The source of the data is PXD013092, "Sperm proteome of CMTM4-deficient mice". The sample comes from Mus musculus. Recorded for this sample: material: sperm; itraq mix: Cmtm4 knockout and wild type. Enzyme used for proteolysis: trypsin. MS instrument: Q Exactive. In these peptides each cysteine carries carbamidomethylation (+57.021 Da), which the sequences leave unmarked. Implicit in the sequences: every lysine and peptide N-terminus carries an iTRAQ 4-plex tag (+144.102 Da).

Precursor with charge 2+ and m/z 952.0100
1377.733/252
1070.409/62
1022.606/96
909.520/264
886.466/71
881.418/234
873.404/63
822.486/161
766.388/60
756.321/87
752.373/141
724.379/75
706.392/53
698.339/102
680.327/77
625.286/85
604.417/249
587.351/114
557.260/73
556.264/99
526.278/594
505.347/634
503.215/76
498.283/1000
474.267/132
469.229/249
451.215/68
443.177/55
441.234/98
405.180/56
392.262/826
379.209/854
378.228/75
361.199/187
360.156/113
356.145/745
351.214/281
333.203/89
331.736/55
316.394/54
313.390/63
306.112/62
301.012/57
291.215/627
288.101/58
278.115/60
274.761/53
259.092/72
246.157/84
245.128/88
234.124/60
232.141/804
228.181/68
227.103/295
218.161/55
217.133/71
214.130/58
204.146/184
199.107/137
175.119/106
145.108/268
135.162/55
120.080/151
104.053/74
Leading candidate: SFFPEEISSMVLTK
Match confidence: 99%
PTMs: only the fixed ones
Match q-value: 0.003
Measured neutral mass: 1902.005 Da
Stretches of unproven order: P4-E5, S9-M10
Assigned peaks:
1377.733/252 <y(11)>
1070.409/62 <n/a>
1022.606/96 <y(8)>
909.520/264 <y(7)>
886.466/71 <n/a>
881.418/234 <b(6)>
873.404/63 <n/a>
822.486/161 <y(6)>
766.388/60 <n/a>
756.321/87 <n/a>
752.373/141 <b(5)>
724.379/75 <a(5)>
706.392/53 <n/a>
698.339/102 <n/a>
680.327/77 <n/a>
625.286/85 <n/a>
604.417/249 <y(4)>
587.351/114 <n/a>
557.260/73 <n/a>
556.264/99 <int PEEIS>
526.278/594 <b(3)>
505.347/634 <y(3)>
503.215/76 <int FPEE>
498.283/1000 <a(3)>
474.267/132 <n/a>
469.229/249 <int PEEI>
451.215/68 <n/a>
443.177/55 <n/a>
441.234/98 <n/a>
405.180/56 <int SSMV>
392.262/826 <y(2)>
379.209/854 <b(2)>
378.228/75 <n/a>
361.199/187 <b(2)-H2O>
360.156/113 <n/a>
356.145/745 <int PEE>
351.214/281 <a(2)>
333.203/89 <n/a>
331.736/55 <n/a>
316.394/54 <n/a>
313.390/63 <n/a>
306.112/62 <int SSM>
301.012/57 <n/a>
291.215/627 <y(1)>
288.101/58 <int SSM-H2O>
278.115/60 <n/a>
274.761/53 <n/a>
259.092/72 <int EE>
246.157/84 <n/a>
245.128/88 <int FP>
234.124/60 <n/a>
232.141/804 <b(1)>
228.181/68 <n/a>
227.103/295 <int PE>
218.161/55 <n/a>
217.133/71 <int FP-CO>
214.130/58 <n/a>
204.146/184 <a(1)>
199.107/137 <int PE-CO>
175.119/106 <n/a>
145.108/268 <intact tag>
135.162/55 <n/a>
120.080/151 <imm F>
104.053/74 <imm M>